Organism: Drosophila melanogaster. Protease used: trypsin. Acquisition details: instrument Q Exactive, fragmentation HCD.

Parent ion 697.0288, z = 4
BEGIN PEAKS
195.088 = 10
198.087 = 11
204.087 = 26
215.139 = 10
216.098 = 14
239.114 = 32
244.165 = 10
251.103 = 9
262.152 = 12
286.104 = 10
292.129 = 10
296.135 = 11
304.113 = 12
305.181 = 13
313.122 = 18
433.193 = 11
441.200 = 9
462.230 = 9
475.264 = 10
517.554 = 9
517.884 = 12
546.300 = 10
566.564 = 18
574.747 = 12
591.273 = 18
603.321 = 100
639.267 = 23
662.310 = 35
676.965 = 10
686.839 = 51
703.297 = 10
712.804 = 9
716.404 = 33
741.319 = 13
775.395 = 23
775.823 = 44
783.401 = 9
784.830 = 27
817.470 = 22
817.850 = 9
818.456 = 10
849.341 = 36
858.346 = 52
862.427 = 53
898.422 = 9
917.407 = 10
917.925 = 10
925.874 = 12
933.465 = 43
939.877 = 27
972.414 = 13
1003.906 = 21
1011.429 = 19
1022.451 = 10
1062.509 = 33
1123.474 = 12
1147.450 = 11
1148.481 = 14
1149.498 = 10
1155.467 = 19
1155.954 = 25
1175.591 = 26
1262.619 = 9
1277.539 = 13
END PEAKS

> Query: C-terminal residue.
Tyrosine, Y.

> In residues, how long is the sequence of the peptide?
23 residues.

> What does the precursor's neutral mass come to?
It is 2784.086 Da, since (m/z − 1.00728) × 4 gives that value.

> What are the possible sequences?
THGHGQTYEHEFGSM[Oxidation]YQTSDYMY
Confidence in the match: 99%

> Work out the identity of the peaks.
b15²⁺ = 858.346, b14-H2O²⁺ = 775.823, b15-H2O²⁺ = 849.341, b2 = 239.114, b14²⁺ = 784.830, b16²⁺ = 939.877, b11²⁺ = 639.267, b17²⁺ = 1003.906, b20²⁺ = 1155.467, b9 = 1011.429, y2 = 313.122, b10 = 1148.481, b13²⁺ = 741.319, b11 = 1277.539, internal TSD = 304.113, b10²⁺ = 574.747, b3 = 296.135, b4 = 433.193, b18³⁺ = 703.297, internal TSD-H2O = 286.104, internal FGS = 292.129, b12²⁺ = 712.804

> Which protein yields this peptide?
Larval serum protein 1 alpha chain (Lsp1alpha, P11995), residues 223 to 245.

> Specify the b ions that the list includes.
b2, b3, b4, b9, b10, b11, b12, b13, b14, b15, b16, b17, b18 and b20.

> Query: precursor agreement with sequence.
Referenced to the computed m/z of 697.0287, the error is +0.1 ppm.

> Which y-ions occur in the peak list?
y2.